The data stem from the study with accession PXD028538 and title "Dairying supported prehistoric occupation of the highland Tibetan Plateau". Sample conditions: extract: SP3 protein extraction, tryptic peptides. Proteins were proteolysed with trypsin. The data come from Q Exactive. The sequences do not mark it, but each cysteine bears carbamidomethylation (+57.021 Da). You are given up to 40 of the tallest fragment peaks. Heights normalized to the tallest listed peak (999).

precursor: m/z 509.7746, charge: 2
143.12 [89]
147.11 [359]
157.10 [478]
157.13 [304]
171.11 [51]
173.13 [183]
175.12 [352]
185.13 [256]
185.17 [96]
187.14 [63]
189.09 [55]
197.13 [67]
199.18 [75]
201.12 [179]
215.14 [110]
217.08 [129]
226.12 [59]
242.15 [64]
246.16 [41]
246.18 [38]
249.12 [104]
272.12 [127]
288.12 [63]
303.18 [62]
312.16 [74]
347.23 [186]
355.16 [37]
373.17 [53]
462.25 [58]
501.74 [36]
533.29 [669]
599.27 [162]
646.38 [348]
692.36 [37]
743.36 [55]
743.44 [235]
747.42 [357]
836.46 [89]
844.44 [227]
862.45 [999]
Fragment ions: y1 +K (147.11), y2 +V (246.18), y3 +T (347.23), y4 +N[+0.9840] (462.25), y5 +A (533.29), y6 +L (646.38), y7 +T (747.42), y8 +D (862.45), b2 +GV (157.10), b3 +D (272.12), b4 +T (373.17), y8-H2O (844.44), b4-H2O (355.16), int. LA-CO (157.13), int. TV-CO (173.13), int. LA (185.13), int. TL-CO (187.14), int. DT-CO (189.09), int. TL-H2O (197.13), int. TV (201.12), int. TL (215.14), int. DT (217.08), int. AN[+0.9840]T (288.12)
Matches:
1. GVDTLAN[+0.9840]TVK: 99%
Mods: deamidation on N7; Molecular formula: C43H75N11O17; Theoretical neutral mass: 1017.5342 Da; Share of listed intensity explained: 76%; Cleavages seen: 8 of 9; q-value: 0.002; Residues whose order the peaks leave open: G1-V2